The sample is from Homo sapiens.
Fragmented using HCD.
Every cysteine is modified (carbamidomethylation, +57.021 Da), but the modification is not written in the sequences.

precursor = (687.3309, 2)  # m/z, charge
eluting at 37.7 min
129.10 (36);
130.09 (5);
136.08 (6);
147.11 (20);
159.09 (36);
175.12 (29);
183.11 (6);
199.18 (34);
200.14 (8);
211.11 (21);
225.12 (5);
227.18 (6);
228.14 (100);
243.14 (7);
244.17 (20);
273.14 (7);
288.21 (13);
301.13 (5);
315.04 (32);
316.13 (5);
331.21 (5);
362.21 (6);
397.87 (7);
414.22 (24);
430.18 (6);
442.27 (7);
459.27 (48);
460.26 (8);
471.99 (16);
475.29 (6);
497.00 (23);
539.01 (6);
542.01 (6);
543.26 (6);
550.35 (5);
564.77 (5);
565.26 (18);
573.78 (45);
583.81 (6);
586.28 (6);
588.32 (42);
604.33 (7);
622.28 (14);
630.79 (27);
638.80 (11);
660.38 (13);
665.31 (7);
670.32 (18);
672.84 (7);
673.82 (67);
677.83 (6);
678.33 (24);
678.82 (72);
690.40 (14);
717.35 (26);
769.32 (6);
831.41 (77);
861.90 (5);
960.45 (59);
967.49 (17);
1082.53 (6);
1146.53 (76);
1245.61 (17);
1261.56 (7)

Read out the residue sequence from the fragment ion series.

The 2+ precursor at m/z 687.3309 corresponds to a neutral mass of 1372.647 Da.

Beginning at water plus a proton (19.018), read the y ions from the C-terminus:
y1 175.12: +156.10 = R
y2 288.21: +113.09 = L/I
y4 459.27: +171.06 = a gap that could be G + N
y5 588.32: +129.05 = a mass that would fit E
y6 717.35: +129.03 = E
y7 831.41: +114.06 = N
y8 960.45: +129.04 = E
y9 1146.53: +186.08 = W
Taking the last y ion from MH+ leaves 227.12 = a gap that could be A + R, or L/I + N, or Q + V

b series, N-terminal residue first, counted from a proton (1.007):
b2 228.14: +227.13 = a gap that could be A + R, or L/I + N, or Q + V
b3 414.22: +186.08 = W
b4 543.26: +129.04 = E

Together the steps give <gap 227.13>WENE<gap 129.05><gap 171.06>LR, with each open stretch written as its mass. Any L could be I.

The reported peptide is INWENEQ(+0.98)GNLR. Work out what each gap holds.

Gap 227.13 -> IN (227.127)
Gap 129.05 -> Q(+0.98) (129.043)
Gap 171.06 -> GN (171.064)
Peptide mass: 1372.637 Da (calculated).

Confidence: very likely, 85%
Competing matches: INWENEQGN(+0.98)LR, long shot, 15%
Ion assignments under the best match: immonium W 159.09, y1 175.12, a2 200.14, b2-NH3 211.11, b2 228.14, NW-CO internal 273.14, y2 288.21, NW internal 301.13, WE internal 316.13, b3 414.22, NWE internal 430.18, y4 459.27, b4 543.26, y9-H2O++ 564.77, y9-NH3++ 565.26, y9++ 573.78, y5 588.32, y10-NH3++ 622.28, y10++ 630.79, precursor-H2O++ 678.33, precursor-NH3++ 678.82, y6 717.35, b6-NH3 769.32, y7 831.41, y8 960.45, y9 1146.53